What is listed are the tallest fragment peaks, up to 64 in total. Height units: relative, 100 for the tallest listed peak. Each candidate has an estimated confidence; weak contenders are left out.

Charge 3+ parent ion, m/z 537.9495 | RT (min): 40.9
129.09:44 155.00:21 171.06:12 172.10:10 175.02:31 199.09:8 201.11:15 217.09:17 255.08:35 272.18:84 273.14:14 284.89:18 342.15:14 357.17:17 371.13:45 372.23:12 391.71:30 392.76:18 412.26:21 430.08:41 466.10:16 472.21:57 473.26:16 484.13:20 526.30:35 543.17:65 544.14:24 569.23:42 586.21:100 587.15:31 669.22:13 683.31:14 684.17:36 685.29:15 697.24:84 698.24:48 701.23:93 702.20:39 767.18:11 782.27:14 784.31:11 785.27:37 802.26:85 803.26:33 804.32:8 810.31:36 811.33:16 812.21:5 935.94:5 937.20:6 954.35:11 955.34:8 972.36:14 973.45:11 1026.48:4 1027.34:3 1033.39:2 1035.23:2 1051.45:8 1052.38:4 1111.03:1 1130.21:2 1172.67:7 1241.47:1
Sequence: GEKDIPGLTDNTVPR
How sure: 99%
Modified residues: none; Monoisotopic mass: 1610.8264 Da; Error: +0.2 ppm; Explained intensity: 68%; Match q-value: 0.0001
What each peak is: y1 (175.02), y3 (371.13), y4 (472.21), y5 (586.21), y6 (701.23), y7 (802.26), y9 (972.36), b4 (430.08), b5 (543.17), b7 (697.24), b8 (810.31), b10 (1026.48), b12 (1241.47), y2-NH3 (255.08), y5-NH3 (569.23), y6-H2O (683.31), y7-H2O (784.31), y10-H2O (1051.45), y2 or b5^2+ (272.18), y3 M+1 (372.23), y4 M+1 (473.26), b5 M+1 (544.14), y5 M+1 (587.15), b7 M+1 (698.24), y6 M+1 (702.20), y7 M+1 (803.26), b8 M+1 (811.33), y9 M+1 (973.45), y10-H2O M+1 (1052.38)

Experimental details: The sample was taken from Xenopus laevis. Sample details: material: egg extract; extract: biotinylated H3.3 N-terminal tail peptide pull-down, streptavidin beads. Proteins were cut into peptides with trypsin. The measurements used Orbitrap Fusion as the mass spectrometer and HCD for fragmentation. MS2 resolution: low (0.5 m/z tolerance).